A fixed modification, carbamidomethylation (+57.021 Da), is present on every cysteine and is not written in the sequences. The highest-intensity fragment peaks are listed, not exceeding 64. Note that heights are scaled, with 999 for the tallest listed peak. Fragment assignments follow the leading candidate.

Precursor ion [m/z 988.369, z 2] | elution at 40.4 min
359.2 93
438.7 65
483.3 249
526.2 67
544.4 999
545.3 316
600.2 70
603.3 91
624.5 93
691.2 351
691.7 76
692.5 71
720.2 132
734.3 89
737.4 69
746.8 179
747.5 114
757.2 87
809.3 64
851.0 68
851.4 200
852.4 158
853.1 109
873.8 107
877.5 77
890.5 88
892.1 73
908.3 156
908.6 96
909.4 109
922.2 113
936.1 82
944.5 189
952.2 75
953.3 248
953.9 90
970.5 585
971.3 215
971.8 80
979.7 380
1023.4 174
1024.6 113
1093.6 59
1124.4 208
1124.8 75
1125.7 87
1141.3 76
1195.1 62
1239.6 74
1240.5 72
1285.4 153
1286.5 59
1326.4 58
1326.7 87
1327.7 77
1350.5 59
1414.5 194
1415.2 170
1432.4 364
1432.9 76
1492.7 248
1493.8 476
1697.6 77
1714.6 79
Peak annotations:
ion	m/z
y_5	544.4
y_6 +F	691.2
y_7 +C	851.4
y_8 +G	908.3
y_9 +N(+0.98)	1023.4
y_10 +T	1124.4
y_11 +D	1239.6
y_12 +S	1326.7
y_15++ +GSM(+15.99)	809.3
y_16++ +E	873.8
b_3 +NDE	359.2
b_9	953.3
b_12 +N(+0.98)GC	1285.4
b_13 +F	1432.4
b_16 +PGQ	1714.6
y_5-H2O	526.2
y_8-H2O	890.5
b_7-NH3	720.2
b_13-H2O	1414.5
b_16-NH3	1697.6
precursor-H2O++	979.7
y_5 isotope	545.3
y_9 isotope	1024.6
y_11 isotope	1240.5
b_12 isotope	1286.5
y_12 isotope	1327.7
Putative IDs:
1) NDEGSM(+15.99)SDTN(+0.98)GCFPGQSR: 98%
Elemental formula: C75H114N24O35S2; Monoisotopic mass: 1974.7320 Da; Matched intensity: 51%; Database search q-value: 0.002; Protein match: Uncharacterized protein (AB1Y20_022078, A0AB34JF42); Protein positions: 68-85; Species: Prymnesium parvum; Observed mass: 1974.723 Da; Order taken from the database: N1-D2, G4-M6, P14-Q16, S17-R18

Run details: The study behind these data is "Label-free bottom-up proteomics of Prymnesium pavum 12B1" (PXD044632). The sample was taken from Prymnesium parvum. The sample: strain: 12B1; material: lyophilized cell pellet; extract: tryptic peptides (urea/SDS lysate). Protein digestion was performed with trypsin. Mass spectrometer Orbitrap Fusion, fragmentation CID. Low-resolution MS/MS; allow 0.5 m/z on fragment masses.